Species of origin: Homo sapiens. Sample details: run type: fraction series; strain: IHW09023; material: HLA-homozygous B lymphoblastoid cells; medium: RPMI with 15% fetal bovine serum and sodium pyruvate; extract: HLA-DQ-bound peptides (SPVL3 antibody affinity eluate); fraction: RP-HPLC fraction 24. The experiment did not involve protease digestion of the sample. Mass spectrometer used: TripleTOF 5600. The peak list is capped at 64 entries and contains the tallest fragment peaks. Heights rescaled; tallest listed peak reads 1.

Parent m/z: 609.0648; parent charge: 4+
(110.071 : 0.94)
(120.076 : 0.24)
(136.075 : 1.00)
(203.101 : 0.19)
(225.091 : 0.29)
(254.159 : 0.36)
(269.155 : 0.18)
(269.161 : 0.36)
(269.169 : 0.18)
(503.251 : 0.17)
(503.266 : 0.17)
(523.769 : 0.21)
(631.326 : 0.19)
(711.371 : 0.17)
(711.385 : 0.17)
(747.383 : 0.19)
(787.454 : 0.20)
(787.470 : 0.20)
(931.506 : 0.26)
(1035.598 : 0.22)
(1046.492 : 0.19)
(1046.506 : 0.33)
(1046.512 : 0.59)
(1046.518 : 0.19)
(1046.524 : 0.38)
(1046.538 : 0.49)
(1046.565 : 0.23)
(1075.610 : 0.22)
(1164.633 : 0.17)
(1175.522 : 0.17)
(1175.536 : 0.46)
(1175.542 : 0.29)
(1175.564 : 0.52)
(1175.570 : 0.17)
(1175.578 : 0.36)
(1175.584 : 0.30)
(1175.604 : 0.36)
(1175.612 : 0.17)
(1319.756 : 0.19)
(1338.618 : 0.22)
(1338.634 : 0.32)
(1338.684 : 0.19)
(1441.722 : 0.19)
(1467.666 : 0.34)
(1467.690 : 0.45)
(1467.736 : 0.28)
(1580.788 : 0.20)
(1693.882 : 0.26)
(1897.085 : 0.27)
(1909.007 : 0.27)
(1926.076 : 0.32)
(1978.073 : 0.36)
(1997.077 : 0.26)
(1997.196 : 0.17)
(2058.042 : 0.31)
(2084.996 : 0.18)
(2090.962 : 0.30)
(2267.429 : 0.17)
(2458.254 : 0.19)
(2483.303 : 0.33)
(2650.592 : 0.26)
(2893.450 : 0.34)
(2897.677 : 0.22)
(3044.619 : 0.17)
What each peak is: b2 (254.16) | b8 (931.51) | b9 (1046.51) | b9²⁺ (523.77) | b10 (1175.56) | b11 (1338.62) | b12 (1467.67) | b13 (1580.79) | b14 (1693.88) | b19²⁺ (1164.63) | imm H (110.07) | imm Y (136.08)
Best match: PRHARSPEDEYELLMPHRIS
Probability: 90%
Not ruled out: none in contention
Mods: none | Formula: C105H165N33O32S | Intensity explained: 28% | Source protein: Germinal center-associated signaling and motility protein (GCSAM, Q8N6F7) | Organism: Homo sapiens | Measured neutral mass: 2432.230 Da